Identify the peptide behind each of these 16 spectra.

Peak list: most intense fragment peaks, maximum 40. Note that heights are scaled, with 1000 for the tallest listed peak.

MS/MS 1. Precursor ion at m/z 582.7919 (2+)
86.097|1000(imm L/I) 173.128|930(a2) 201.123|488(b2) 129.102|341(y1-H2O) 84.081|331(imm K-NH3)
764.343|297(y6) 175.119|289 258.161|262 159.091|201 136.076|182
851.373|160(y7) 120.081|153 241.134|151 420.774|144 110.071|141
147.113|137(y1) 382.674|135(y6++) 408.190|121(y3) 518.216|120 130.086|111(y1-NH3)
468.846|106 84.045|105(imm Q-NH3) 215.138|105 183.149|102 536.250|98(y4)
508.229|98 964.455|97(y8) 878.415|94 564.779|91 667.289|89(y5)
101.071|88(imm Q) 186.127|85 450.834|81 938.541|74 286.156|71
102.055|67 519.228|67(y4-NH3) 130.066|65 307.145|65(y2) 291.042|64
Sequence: SILSPMQTC[Carbamidomethyl]K
Confidence: 0.99
PTMs: carbamidomethylation on C9 | Measured neutral mass: 1163.569 Da

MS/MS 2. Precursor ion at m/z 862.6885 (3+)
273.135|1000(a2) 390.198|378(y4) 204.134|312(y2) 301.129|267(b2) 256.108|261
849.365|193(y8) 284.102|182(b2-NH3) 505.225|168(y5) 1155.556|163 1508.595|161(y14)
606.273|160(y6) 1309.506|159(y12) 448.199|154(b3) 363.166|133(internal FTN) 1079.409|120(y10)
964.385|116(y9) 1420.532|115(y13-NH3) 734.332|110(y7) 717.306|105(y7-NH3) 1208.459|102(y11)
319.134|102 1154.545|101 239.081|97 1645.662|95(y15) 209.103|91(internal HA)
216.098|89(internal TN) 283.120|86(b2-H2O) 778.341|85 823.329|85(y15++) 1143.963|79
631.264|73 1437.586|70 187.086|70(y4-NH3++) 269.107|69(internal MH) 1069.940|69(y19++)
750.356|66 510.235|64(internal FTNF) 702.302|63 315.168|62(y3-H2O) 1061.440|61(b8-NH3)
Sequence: NWFTNFMHAQTEDDDQTDGEGK
Confidence: 0.99
PTMs: none | Measured neutral mass: 2585.044 Da

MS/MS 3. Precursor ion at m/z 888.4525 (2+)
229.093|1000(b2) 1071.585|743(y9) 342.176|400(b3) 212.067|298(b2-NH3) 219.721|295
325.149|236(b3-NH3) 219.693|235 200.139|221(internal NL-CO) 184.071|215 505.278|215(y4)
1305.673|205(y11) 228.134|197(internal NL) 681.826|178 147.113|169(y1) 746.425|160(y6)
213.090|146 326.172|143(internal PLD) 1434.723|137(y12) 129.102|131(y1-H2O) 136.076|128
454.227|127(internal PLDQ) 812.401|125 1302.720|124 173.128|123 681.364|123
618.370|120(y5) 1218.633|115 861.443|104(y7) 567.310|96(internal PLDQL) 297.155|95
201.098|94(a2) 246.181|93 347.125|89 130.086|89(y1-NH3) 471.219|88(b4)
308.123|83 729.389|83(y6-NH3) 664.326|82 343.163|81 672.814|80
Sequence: NNLESFPLDQLNMLK
Confidence: 0.99
PTMs: none | Measured neutral mass: 1774.890 Da

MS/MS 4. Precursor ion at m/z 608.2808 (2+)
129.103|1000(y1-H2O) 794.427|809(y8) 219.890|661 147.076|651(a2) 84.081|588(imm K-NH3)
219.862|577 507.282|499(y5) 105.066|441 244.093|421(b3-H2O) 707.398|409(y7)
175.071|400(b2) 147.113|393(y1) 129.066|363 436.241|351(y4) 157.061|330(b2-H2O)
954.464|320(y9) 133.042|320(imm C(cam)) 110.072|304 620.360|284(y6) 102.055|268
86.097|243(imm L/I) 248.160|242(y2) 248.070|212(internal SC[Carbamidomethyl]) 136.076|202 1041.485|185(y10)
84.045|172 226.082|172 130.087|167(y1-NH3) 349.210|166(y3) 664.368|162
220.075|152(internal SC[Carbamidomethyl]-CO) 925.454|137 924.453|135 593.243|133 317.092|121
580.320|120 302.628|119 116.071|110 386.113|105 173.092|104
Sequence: SSSC[Carbamidomethyl]SSLASTTK
Confidence: 0.99
PTMs: carbamidomethylation on C4 | Measured neutral mass: 1214.547 Da

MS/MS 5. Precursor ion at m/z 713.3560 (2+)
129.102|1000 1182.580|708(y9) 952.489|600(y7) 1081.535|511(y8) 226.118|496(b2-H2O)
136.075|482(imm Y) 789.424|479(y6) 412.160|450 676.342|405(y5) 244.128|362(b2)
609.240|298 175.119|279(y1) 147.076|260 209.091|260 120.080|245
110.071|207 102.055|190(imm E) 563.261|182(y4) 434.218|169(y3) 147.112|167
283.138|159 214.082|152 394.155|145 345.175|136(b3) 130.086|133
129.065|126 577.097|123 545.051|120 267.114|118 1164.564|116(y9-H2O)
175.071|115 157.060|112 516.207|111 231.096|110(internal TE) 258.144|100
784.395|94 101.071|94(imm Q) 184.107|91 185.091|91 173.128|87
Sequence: DKTEYILEQMR
Confidence: 0.99
PTMs: none | Measured neutral mass: 1424.697 Da

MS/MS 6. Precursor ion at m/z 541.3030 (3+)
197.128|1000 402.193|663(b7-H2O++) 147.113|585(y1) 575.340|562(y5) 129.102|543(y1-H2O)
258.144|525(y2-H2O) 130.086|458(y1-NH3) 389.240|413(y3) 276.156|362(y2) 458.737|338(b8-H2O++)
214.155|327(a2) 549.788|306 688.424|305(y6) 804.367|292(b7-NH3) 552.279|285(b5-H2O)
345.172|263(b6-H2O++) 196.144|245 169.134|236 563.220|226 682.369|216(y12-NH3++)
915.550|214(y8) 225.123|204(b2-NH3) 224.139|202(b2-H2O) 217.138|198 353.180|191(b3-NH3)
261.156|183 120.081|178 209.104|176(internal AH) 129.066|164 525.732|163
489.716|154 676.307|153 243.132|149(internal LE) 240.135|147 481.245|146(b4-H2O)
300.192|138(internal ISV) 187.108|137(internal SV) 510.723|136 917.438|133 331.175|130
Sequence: QLQEAHNLISVLEK
Confidence: 0.90
PTMs: none | Measured neutral mass: 1620.887 Da

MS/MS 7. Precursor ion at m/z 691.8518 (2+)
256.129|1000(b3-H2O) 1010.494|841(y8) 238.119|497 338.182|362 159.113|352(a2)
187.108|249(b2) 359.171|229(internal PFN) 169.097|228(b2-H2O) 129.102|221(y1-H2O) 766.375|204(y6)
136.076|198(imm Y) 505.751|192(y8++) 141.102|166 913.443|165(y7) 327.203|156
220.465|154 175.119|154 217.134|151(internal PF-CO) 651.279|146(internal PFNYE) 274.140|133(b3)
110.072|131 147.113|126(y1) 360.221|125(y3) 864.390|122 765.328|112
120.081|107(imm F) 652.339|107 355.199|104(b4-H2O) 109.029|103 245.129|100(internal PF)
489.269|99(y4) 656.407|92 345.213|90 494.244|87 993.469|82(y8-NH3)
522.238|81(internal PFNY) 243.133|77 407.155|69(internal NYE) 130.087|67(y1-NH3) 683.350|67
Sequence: VSSVPFNYENVK
Confidence: 0.99
PTMs: none | Measured neutral mass: 1381.689 Da

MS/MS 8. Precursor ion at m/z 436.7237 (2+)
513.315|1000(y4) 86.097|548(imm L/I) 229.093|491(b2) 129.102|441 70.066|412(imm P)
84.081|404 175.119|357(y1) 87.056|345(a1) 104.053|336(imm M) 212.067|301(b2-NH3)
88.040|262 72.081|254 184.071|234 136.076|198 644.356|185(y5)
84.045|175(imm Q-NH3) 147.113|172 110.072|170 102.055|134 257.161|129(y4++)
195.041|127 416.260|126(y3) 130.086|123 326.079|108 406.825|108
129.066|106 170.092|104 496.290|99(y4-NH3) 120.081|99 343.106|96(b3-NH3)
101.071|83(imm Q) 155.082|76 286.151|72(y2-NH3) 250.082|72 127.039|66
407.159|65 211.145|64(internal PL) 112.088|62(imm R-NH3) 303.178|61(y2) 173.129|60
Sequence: NNMPLQR
Confidence: 0.99
PTMs: none | Measured neutral mass: 871.433 Da

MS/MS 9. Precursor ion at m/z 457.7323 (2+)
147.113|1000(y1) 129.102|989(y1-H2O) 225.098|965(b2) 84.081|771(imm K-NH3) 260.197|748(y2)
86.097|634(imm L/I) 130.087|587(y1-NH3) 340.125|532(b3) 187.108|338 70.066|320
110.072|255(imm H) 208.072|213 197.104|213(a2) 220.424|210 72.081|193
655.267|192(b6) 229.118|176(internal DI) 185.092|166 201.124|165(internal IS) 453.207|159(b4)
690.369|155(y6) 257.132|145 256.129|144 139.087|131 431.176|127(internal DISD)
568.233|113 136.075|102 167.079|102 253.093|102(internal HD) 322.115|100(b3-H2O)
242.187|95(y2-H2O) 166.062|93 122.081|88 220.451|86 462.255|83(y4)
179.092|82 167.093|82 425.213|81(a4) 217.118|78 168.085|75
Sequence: SHDISDIK
Confidence: 0.99
PTMs: none | Measured neutral mass: 913.450 Da

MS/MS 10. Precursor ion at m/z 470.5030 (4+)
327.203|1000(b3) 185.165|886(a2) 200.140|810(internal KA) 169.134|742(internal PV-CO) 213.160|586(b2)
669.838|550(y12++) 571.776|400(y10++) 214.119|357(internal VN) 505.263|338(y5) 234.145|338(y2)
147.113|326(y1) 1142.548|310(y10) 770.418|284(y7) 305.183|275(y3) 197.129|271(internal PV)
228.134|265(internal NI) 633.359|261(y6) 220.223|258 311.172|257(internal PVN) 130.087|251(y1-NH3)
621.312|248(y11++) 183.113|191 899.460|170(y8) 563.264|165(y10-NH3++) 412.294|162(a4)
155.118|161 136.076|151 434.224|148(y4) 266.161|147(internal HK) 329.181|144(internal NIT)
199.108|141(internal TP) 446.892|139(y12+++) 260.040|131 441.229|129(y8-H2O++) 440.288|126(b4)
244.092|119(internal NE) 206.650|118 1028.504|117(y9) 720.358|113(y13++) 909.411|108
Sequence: IVNITPVNEEHKAEASK
Confidence: 0.99
PTMs: none | Measured neutral mass: 1877.983 Da

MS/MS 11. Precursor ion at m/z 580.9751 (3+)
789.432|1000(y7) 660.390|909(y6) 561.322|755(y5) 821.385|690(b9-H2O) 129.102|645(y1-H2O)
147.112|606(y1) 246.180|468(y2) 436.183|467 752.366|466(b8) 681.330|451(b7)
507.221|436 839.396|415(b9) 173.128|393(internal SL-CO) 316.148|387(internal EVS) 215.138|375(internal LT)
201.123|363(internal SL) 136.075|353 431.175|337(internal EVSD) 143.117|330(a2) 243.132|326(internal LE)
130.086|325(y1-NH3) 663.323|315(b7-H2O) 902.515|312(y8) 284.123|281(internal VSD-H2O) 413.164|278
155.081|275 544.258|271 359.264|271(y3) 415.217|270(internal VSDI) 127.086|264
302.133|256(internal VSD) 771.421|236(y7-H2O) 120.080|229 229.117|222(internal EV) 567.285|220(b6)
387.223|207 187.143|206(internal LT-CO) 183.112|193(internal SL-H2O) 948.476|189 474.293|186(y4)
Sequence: GLTHSANASLEVSDIVK
Confidence: 0.99
PTMs: none | Measured neutral mass: 1739.903 Da

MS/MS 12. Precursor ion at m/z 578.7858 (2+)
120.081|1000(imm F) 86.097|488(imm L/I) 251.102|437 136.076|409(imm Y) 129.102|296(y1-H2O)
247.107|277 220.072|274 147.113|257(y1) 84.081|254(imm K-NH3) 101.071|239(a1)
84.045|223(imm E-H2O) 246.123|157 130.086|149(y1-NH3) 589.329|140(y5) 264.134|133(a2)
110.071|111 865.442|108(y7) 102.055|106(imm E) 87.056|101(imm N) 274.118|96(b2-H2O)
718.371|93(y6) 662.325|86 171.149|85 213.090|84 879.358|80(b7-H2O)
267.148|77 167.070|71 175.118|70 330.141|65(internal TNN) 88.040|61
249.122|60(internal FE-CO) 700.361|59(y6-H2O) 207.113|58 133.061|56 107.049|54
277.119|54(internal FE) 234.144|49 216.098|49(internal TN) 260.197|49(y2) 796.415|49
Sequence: QYFETNNIK
Confidence: 0.99
PTMs: none | Measured neutral mass: 1155.557 Da

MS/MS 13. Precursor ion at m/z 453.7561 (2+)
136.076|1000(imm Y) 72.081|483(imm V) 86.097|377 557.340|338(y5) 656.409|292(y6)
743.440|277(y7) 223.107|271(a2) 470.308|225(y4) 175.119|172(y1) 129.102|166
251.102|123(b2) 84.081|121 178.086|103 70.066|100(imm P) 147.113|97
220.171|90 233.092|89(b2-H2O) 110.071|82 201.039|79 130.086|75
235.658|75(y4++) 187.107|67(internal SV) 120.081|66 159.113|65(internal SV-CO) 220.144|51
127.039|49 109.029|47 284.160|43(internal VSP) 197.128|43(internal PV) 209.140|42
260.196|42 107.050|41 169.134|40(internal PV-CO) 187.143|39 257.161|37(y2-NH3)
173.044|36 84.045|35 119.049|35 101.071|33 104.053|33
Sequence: YSVSPVVR
Confidence: 0.99
PTMs: none | Measured neutral mass: 905.498 Da

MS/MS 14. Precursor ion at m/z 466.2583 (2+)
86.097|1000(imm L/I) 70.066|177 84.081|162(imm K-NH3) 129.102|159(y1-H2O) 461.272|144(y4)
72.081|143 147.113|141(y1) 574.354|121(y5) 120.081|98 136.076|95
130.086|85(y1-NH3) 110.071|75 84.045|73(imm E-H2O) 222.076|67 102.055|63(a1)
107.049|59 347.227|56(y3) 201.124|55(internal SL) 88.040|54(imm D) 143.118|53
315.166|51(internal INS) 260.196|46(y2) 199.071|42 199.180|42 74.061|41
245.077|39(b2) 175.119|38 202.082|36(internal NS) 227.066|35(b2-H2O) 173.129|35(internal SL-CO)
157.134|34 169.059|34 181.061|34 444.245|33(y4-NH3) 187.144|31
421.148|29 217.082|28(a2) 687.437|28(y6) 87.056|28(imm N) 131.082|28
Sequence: EDLINSLK
Confidence: 0.99
PTMs: none | Measured neutral mass: 930.502 Da

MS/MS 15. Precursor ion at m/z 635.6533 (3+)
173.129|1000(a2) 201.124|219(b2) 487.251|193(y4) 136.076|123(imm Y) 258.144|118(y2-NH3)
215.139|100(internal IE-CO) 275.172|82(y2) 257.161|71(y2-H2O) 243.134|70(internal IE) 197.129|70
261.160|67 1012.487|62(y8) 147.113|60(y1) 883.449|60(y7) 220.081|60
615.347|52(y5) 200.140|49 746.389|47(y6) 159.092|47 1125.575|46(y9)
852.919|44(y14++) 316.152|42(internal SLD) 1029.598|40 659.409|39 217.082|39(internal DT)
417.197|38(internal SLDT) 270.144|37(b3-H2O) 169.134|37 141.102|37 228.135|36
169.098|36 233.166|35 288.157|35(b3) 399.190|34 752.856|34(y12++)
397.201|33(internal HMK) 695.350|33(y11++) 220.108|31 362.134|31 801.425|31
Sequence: SISLDTYIEHMKPDQK
Confidence: 0.99
PTMs: none | Measured neutral mass: 1903.938 Da

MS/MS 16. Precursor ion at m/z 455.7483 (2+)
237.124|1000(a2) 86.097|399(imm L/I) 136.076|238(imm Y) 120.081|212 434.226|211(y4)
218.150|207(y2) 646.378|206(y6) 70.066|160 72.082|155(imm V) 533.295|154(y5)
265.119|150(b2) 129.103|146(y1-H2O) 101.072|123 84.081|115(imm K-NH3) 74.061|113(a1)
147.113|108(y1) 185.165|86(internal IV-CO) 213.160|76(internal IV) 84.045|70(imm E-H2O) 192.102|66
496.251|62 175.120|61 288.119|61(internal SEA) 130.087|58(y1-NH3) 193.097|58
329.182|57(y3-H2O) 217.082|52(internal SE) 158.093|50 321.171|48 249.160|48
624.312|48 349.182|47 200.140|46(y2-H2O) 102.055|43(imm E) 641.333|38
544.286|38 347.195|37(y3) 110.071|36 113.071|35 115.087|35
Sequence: TYIVSEAK
Confidence: 0.99
PTMs: none | Measured neutral mass: 909.482 Da

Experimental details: Taxonomy: Plasmodium falciparum 3D7. Enzyme used for proteolysis: trypsin. Instrument and fragmentation method: Q Exactive HF, HCD.